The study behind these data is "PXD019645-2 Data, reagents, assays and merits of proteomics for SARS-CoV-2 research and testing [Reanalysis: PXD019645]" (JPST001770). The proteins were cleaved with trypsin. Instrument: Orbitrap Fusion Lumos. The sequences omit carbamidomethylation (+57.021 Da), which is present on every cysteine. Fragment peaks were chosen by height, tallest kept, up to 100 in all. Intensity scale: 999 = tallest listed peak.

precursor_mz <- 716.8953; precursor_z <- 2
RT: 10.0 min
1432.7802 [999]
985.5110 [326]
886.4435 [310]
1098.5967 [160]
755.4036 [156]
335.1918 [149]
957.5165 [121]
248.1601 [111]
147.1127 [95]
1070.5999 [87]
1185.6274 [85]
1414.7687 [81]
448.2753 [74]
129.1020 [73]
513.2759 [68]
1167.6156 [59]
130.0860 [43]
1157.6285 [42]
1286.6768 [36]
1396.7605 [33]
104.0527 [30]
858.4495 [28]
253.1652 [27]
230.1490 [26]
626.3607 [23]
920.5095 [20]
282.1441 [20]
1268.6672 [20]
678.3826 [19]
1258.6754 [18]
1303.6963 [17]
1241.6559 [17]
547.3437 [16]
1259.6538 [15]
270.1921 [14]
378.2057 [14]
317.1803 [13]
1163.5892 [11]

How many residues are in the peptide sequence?
Residue count: 12.

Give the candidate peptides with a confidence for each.
LRQDLEMVLSTK
Confidence: secure

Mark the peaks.
1432.78 [precursor], 985.51 [b8], 886.44 [b7], 1098.60 [b9], 755.40 [b6], 335.19 [y3], 957.52 [a8], 248.16 [y2], 147.11 [y1], 1070.60 [a9], 1185.63 [b10], 448.28 [y4], 129.10 [y1-H2O], 513.28 [b4], 1167.62 [b10-H2O], 130.09 [y1-NH3], 1157.63 [a10], 1286.68 [b11], 104.05 [immonium M], 858.45 [a7], 253.17 [b2-NH3], 230.15 [y2-H2O], 626.36 [b5], 920.51 [y8], 1268.67 [b11-H2O], 678.38 [y6], 1258.68 [a11], 547.34 [y5], 270.19 [b2], 378.21 [b6^2], 317.18 [y3-H2O], 1163.59 [y10]

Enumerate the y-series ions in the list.
y1, y2, y3, y4, y5, y6, y8 and y10.

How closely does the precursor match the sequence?
Theoretical m/z 716.8951; mass error +0.3 ppm.

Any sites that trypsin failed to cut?
Count: 1. Location: after R2.